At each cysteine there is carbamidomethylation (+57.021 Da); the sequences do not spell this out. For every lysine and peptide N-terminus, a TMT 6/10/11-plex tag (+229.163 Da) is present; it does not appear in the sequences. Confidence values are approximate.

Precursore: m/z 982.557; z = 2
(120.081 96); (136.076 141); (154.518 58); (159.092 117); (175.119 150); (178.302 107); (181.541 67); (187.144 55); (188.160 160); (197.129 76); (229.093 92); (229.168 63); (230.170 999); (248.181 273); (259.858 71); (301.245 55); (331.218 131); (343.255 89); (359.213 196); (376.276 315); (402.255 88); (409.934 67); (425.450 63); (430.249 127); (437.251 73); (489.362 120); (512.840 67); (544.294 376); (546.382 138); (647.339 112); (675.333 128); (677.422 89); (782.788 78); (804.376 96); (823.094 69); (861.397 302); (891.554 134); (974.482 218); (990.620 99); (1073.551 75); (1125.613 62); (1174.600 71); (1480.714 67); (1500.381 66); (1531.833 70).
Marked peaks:
- y(1) +K, 376.276
- y(2) +L, 489.362
- y(3) +G, 546.382
- y(4) +M, 677.422
- y(6) +TI, 891.554
- y(7) +V, 990.620
- b(1) +E, 359.213
- b(2) +A, 430.249
- b(3) +N, 544.294
- b(4) +M, 675.333
- b(5) +E, 804.376
- b(6) +G, 861.397
- b(7) +I, 974.482
- b(8) +V, 1073.551
- b(9) +T, 1174.600
- a(1), 331.218
- a(2), 402.255
- a(4), 647.339
- intact tag, 230.170
Rank 1: EANMEGIVTIMGLK
Conf.: 99%
Next best: nothing close
Cleavages seen: 13 of 13
Precursor neutral mass: 1963.099 Da

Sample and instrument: This sample is of Mus musculus origin. Sample conditions: material: spinal cord, Triton X-100 insoluble fraction; extract: 0.5% Triton X-100 insoluble fraction. The digest was prepared with trypsin. The instrument used was Orbitrap Fusion Lumos.